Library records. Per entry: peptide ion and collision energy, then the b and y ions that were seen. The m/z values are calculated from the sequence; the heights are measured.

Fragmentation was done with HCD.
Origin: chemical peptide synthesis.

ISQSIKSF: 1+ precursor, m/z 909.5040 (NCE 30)
BEGIN PEAKS
201.1234 | 0.08 = b2
329.1819 | 0.26 = b3
381.2133 | 1.00 = y3
416.2140 | 0.86 = b4
494.2973 | 0.18 = y4
529.2980 | 0.28 = b5
581.3293 | 0.21 = y5
657.3930 | 0.10 = b6
709.3879 | 0.10 = y6
744.4250 | 0.54 = b7
796.4199 | 0.17 = y7
END PEAKS

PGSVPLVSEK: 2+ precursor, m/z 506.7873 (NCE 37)
BEGIN PEAKS
147.1128 | 0.19 = y1
155.0815 | 0.37 = b2
242.1135 | 0.65 = b3
276.1554 | 0.08 = y2
336.7000 | 0.04 = y6(2+)
341.1819 | 0.14 = b4
363.1874 | 0.55 = y3
438.2347 | 0.03 = b5
462.2558 | 0.28 = y4
551.3188 | 0.05 = b6
575.3399 | 0.07 = y5
672.3926 | 1.00 = y6
771.4611 | 0.06 = y7
858.4931 | 0.09 = y8
915.5146 | 0.28 = y9
END PEAKS

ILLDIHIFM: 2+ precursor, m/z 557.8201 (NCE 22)
BEGIN PEAKS
150.0583 | 0.12 = y1
227.1754 | 0.62 = b2
297.1267 | 0.06 = y2
340.2595 | 0.06 = b3
444.7360 | 0.05 = y7(2+)
455.2864 | 0.03 = b4
483.2946 | 0.05 = b8(2+)
547.2697 | 0.04 = y4
660.3538 | 0.06 = y5
705.4294 | 0.04 = b6
775.3807 | 0.16 = y6
818.5134 | 0.08 = b7
888.4648 | 1.00 = y7
965.5818 | 0.07 = b8
1001.5488 | 0.18 = y8
END PEAKS

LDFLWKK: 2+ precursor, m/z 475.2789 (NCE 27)
BEGIN PEAKS
147.1128 | 0.14 = y1
229.1183 | 0.54 = b2
275.2078 | 0.16 = y2
361.2234 | 0.43 = y5(2+)
376.1867 | 0.26 = b3
418.7369 | 0.22 = y6(2+)
461.2871 | 0.42 = y3
489.2708 | 0.06 = b4
574.3712 | 0.30 = y4
675.3501 | 0.05 = b5
721.4396 | 1.00 = y5
836.4665 | 0.86 = y6
END PEAKS

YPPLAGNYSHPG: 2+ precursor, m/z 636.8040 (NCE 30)
BEGIN PEAKS
173.0921 | 0.32 = y2
261.1234 | 0.37 = b2
310.1510 | 0.06 = y3
358.1761 | 0.05 = b3
397.1830 | 0.03 = y4
471.2602 | 0.05 = b4
506.7460 | 0.19 = y10(2+)
542.2973 | 0.04 = b5
555.2723 | 1.00 = y11(2+)
560.2463 | 0.02 = y5
674.2892 | 0.02 = y6
713.3617 | 0.01 = b7
731.3107 | 0.10 = y7
802.3478 | 0.16 = y8
915.4319 | 0.06 = y9
1012.4847 | 0.77 = y10
1100.5160 | 0.03 = b10
1109.5375 | 0.01 = y11
END PEAKS

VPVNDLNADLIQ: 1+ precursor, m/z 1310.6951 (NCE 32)
BEGIN PEAKS
147.0764 | 0.06 = y1
197.1284 | 0.35 = b2
260.1605 | 0.07 = y2
296.1969 | 0.11 = b3
373.2445 | 0.02 = y3
410.2398 | 0.22 = b4
525.2667 | 0.68 = b5
638.3508 | 0.35 = b6
673.3515 | 0.01 = y6
752.3937 | 0.36 = b7
823.4308 | 0.26 = b8
938.4578 | 1.00 = b9
1051.5419 | 0.23 = b10
1164.6259 | 0.06 = b11
1211.6266 | 0.01 = y11
END PEAKS

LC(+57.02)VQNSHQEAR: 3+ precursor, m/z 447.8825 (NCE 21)
BEGIN PEAKS
246.1561 | 0.04 = y2
274.1220 | 0.23 = b2
373.1904 | 0.02 = b3
421.1992 | 0.06 = y7(2+)
485.2285 | 0.17 = y8(2+)
503.2572 | 0.04 = y4
534.7627 | 1.00 = y9(2+)
614.7780 | 0.60 = y10(2+)
640.3162 | 0.02 = y5
841.3911 | 0.04 = y7
969.4497 | 0.02 = y8
END PEAKS

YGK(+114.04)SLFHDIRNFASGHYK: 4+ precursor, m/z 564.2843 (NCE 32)
BEGIN PEAKS
147.1128 | 0.28 = y1
221.0921 | 0.12 = b2
310.1761 | 0.33 = y2
447.2350 | 0.05 = y3
463.2299 | 0.11 = b3
482.2408 | 0.23 = y12(3+)
482.5810 | 0.21 = b11(3+)
504.2565 | 0.03 = y4
531.2637 | 0.10 = y13(3+)
531.6038 | 0.10 = b12(3+)
531.7538 | 0.08 = b8(2+)
540.2727 | 0.04 = y9(2+)
555.2828 | 0.03 = b13(3+)
568.9584 | 0.06 = y14(3+)
588.2958 | 0.07 = b9(2+)
591.2885 | 0.14 = y5
596.8147 | 1.00 = y10(2+)
597.9691 | 0.20 = y15(3+)
654.3282 | 0.44 = y11(2+)
662.3256 | 0.07 = y6
663.3461 | 0.09 = b5
678.6816 | 0.47 = y16(3+)
697.6888 | 0.42 = y17(3+)
722.8577 | 0.56 = y12(2+)
723.3679 | 0.45 = b11(2+)
796.3918 | 0.35 = y13(2+)
796.9020 | 0.36 = b12(2+)
809.3940 | 0.05 = y7
810.4145 | 0.08 = b6
832.4206 | 0.10 = b13(2+)
852.9339 | 0.18 = y14(2+)
875.9366 | 0.07 = b14(2+)
896.4499 | 0.63 = y15(2+)
904.4474 | 0.19 = b15(2+)
972.9768 | 0.04 = b16(2+)
1192.6222 | 0.03 = y10
END PEAKS

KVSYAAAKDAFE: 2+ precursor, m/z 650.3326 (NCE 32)
BEGIN PEAKS
148.0604 | 0.28 = y1
228.1707 | 0.44 = b2
295.1288 | 0.53 = y2
315.2027 | 0.12 = b3
467.7533 | 0.25 = b9(2+)
478.2660 | 0.12 = b4
503.2718 | 0.25 = b10(2+)
549.3031 | 0.22 = b5
576.8060 | 0.19 = b11(2+)
609.2878 | 0.56 = y5
620.3402 | 0.28 = b6
680.3250 | 0.41 = y6
691.3774 | 0.37 = b7
751.3621 | 0.47 = y7
819.4723 | 0.12 = b8
822.3992 | 0.47 = y8
934.4993 | 0.16 = b9
985.4625 | 0.22 = y9
1005.5364 | 0.28 = b10
1072.4945 | 1.00 = y10
1152.6047 | 0.06 = b11
1171.5630 | 0.22 = y11
END PEAKS

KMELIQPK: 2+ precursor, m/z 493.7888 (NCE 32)
BEGIN PEAKS
147.1128 | 0.11 = y1
244.1656 | 1.00 = y2
260.1427 | 0.09 = b2
372.2242 | 0.14 = y3
389.1853 | 0.06 = b3
502.2694 | 0.09 = b4
598.3923 | 0.16 = y5
615.3535 | 0.14 = b5
727.4349 | 0.60 = y6
743.4120 | 0.13 = b6
840.4648 | 0.01 = b7
858.4753 | 0.62 = y7
END PEAKS

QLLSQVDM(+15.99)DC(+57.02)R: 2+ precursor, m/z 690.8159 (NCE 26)
BEGIN PEAKS
175.1190 | 0.07 = y1
242.1499 | 0.49 = b2
335.1496 | 0.41 = y2
355.2340 | 0.42 = b3
356.6231 | 0.01 = y5(2+)
442.2660 | 0.10 = b4
450.1765 | 0.10 = y3
470.1866 | 0.08 = y7(2+)
513.7026 | 0.19 = y8(2+)
570.2446 | 0.18 = y9(2+)
570.3246 | 0.03 = b5
597.2119 | 0.20 = y4
626.7867 | 0.02 = y10(2+)
712.2389 | 0.84 = y5
811.3073 | 0.74 = y6
939.3659 | 0.35 = y7
1026.3979 | 1.00 = y8
1046.4823 | 0.01 = b9
1139.4819 | 0.64 = y9
1252.5660 | 0.05 = y10
END PEAKS

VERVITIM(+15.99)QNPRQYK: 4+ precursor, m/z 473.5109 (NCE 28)
BEGIN PEAKS
147.1128 | 0.13 = y1
193.1133 | 0.02 = b3(2+)
229.1183 | 0.05 = b2
242.6475 | 0.09 = b4(2+)
299.1896 | 0.05 = b5(2+)
310.1761 | 0.04 = y2
346.1979 | 0.03 = y5(2+)
349.7134 | 0.11 = b6(2+)
385.2194 | 0.11 = b3
398.5414 | 0.09 = y9(3+)
403.2194 | 0.03 = y6(2+)
406.2554 | 0.01 = b7(2+)
432.2239 | 0.04 = y10(3+)
467.2487 | 0.19 = y7(2+)
484.2878 | 0.35 = b4
540.7664 | 1.00 = y8(2+)
554.9751 | 0.20 = y13(3+)
597.9893 | 0.86 = y14(3+)
647.8323 | 0.52 = y10(2+)
691.3886 | 0.13 = y5
698.4196 | 0.27 = b6
704.3743 | 0.03 = y11(2+)
791.4301 | 0.01 = b13(2+)
805.4315 | 0.08 = y6
811.5036 | 0.03 = b7
933.4901 | 0.04 = y7
1080.5255 | 0.02 = y8
END PEAKS